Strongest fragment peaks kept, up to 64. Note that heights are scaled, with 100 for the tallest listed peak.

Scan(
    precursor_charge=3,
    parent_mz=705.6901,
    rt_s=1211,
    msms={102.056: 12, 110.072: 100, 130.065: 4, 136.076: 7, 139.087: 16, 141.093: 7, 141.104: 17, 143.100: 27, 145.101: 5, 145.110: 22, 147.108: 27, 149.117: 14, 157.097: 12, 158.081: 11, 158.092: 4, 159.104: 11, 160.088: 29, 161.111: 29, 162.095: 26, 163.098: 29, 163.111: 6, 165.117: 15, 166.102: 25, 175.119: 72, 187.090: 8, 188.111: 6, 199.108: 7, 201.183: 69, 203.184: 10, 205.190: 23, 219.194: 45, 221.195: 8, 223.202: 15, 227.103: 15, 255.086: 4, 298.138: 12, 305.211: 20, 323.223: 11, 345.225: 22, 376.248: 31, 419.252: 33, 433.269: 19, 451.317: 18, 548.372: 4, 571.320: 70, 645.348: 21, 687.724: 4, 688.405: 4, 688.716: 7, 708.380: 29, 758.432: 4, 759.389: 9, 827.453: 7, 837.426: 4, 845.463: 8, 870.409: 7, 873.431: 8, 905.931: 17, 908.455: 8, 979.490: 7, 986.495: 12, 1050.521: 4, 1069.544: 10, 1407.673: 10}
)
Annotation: imm(E) at 102.056; imm(H) at 110.072; y1-NH3 at 158.092; y1 at 175.119; cleaved tag at 305.211; b1 at 419.252; b3 at 645.348; b4 at 758.432; y6 at 759.389; b5-H2O at 827.453; b5 at 845.463; y7 at 873.431; y8 at 986.495; y9-CH4SO at 1069.544
Hits: {"(itraq8)-NPEISHM(ox)LNNPELMR": "99%"}
Modifications: an iTRAQ 8-plex tag on the N-terminus and oxidation on M7 | Calculated mass: 2114.0555 Da | Source protein: Ubiquilin-4 (A0A3Q1FJ20) | Position in protein: 221-235 | Neutral mass: 2114.048 Da | Stretches of unproven order: P2-E3, H6-M7, N10-M14

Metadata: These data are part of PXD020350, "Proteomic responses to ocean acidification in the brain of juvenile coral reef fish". The sample was sourced from Acanthochromis polyacanthus. Sample details: material: whole brain; time: juvenile, 5 weeks old; extract: protein, tryptic peptides, SCX fractionated; mixed channels: control and elevated CO2 (short-term, long-term, inter-generational) for sensitive and tolerant parental phenotypes. The peptides come from proteins digested with trypsin. The instrument in this experiment was Q Exactive HF.